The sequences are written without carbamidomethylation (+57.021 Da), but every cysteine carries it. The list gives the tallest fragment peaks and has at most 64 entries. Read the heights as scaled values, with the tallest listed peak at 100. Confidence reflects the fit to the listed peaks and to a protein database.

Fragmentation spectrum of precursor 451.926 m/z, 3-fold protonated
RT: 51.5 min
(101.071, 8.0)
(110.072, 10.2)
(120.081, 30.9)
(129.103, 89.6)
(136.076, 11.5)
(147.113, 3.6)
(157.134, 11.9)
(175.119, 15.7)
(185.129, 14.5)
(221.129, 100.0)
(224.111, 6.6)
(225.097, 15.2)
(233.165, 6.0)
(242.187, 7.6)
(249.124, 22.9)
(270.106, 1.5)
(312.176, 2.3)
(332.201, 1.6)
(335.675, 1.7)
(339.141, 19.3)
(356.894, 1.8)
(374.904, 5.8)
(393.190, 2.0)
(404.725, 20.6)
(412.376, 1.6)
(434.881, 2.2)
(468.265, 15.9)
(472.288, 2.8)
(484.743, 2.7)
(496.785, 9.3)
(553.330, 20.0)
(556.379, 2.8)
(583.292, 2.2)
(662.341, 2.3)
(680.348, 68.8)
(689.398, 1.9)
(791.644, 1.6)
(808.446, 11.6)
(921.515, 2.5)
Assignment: TFIAIKPDGVHR (0.99)
PTMs: none
Theoretical neutral mass: 1352.7565 Da
Bond coverage: 9 of 11
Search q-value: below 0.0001
Taxon: Caenorhabditis elegans
Precursor neutral mass: 1352.756 Da
Order not fixed by the main ion series: T1-F2, G9-V10
Annotation: 221.129 = a2; 680.348 = y6; 120.081 = imm F; 249.124 = b2; 404.725 = y7(2+); 553.330 = y10(2+); 468.265 = y4; 175.119 = y1; 185.129 = int. IA; 157.134 = int. IA-CO; 808.446 = y7; 110.072 = imm H; 496.785 = y9(2+); 242.187 = int. IK; 921.515 = y8; 312.176 = y2; 662.341 = y6-H2O; 583.292 = y5; 270.106 = int. PDG

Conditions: The origin of the sample is Caenorhabditis elegans. The sample: material: whole worms; extract: tryptic digest of worm lysate. Cleaved with trypsin. The experiment used Q Exactive as its mass spectrometer.